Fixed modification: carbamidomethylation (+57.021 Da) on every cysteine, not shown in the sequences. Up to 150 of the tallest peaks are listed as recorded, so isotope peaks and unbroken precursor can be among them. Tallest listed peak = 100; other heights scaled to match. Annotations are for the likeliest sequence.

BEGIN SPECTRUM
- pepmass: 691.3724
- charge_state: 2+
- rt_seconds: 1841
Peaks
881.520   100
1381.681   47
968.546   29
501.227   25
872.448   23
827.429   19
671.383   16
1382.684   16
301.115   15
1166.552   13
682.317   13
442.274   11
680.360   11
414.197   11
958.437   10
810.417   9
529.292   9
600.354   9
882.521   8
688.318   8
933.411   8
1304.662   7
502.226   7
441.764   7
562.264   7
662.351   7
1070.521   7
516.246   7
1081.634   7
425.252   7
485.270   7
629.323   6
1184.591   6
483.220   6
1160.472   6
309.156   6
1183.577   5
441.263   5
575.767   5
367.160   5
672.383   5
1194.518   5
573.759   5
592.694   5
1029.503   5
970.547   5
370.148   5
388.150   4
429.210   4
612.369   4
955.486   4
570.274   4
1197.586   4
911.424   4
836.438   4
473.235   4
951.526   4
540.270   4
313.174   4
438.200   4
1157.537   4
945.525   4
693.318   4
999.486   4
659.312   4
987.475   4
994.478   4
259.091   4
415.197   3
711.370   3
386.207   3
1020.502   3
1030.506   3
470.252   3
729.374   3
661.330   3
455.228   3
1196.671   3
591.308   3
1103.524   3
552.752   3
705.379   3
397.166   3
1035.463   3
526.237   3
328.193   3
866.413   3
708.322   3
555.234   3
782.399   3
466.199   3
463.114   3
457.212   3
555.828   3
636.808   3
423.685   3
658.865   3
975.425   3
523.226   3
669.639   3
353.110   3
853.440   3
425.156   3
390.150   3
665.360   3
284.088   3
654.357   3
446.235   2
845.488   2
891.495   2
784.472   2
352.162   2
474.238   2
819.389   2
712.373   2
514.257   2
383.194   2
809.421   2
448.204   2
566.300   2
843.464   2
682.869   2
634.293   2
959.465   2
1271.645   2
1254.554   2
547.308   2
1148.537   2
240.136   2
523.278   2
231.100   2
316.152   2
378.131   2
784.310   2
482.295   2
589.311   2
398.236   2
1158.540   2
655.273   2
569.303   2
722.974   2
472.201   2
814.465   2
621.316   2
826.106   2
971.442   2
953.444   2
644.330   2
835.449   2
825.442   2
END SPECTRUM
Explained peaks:
284.088  b3-NH3
301.115  b3
316.152  internal DLS
328.193  y3-NH3
397.166  b4-NH3
414.197  b4
415.197  b4 isotope
425.252  y4-NH3
441.263  y9++
442.274  y4
473.235  a5
474.238  a5 isotope
483.220  b5-H2O
501.227  b5
502.226  b5 isotope
600.354  y6
654.357  y7-NH3
671.383  y7
672.383  y7 isotope
682.869  parent-NH3++
711.370  b7
712.373  b7 isotope
782.399  b8
784.472  y8
825.442  a9
853.440  b9
881.520  y9
882.521  y9 isotope
951.526  y10-NH3
968.546  y10
1020.502  b11-NH3
1081.634  y11
1196.671  y12
Rank 1: GQDLSPIAASPVAR, 99%
PTMs: none
Chemical formula: C59H100N18O20
Monoisotopic mass: 1380.7361 Da
Precursor error: -4.3 ppm
Bonds covered: 9 of 13
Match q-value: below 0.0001
Source protein: Chitinase ChiA (chiA, A5FB63)
Location: 124-137
Protein's organism: Flavobacterium johnsoniae
Stretches of unproven order: G1-Q2, P11-R14
Apparently also in the isolation window: SLNNQFASFIDK/2 at m/z 692.36, with b4 429.210, y6 680.360, y7 827.429, y8 955.486, y10 1183.577

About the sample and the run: Sample species: Flavobacterium johnsoniae. Enzymatic digestion was performed using trypsin. The measurements were made on timsTOF Pro.